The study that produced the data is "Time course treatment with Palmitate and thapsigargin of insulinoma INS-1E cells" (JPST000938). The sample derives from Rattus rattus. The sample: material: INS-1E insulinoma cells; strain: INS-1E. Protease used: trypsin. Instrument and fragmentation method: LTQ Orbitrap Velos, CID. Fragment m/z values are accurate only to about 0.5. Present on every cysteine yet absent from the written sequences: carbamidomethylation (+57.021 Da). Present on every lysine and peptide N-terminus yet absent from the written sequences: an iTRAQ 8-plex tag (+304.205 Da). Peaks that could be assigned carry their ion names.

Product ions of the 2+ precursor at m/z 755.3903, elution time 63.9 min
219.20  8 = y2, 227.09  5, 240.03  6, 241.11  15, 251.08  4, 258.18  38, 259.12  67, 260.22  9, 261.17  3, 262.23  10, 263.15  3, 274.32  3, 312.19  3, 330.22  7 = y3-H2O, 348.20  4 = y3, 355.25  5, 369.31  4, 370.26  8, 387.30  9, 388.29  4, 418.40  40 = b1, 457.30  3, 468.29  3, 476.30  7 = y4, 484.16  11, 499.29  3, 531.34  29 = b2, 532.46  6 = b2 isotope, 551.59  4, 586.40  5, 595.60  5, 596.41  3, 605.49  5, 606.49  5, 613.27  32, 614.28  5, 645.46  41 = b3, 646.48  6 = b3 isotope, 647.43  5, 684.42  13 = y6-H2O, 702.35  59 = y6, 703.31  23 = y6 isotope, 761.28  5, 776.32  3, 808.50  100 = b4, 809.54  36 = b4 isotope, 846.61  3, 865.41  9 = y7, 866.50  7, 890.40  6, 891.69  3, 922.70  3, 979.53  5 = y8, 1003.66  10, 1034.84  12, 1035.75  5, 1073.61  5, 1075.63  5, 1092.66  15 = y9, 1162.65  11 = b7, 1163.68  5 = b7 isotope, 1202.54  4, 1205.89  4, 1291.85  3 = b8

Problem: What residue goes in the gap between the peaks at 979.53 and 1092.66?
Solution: Peak-to-peak difference 113.13; matches leucine or isoleucine (L/I), residue mass 113.08.

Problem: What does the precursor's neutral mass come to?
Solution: Using (m/z − 1.00728) × 2, the mass is 1508.766 Da.

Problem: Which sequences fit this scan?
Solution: ILNYPEQEEA
P(correct): 99%

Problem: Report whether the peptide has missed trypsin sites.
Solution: Zero.

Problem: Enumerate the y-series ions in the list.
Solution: y2, y3, y4, y6, y7, y8 and y9.

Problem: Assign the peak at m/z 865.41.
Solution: The signal at m/z 865.41 is annotated y7: the last 7 residues (YPEQEEA), charge 1+.

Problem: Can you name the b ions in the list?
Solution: b1, b2, b3, b4, b7 and b8.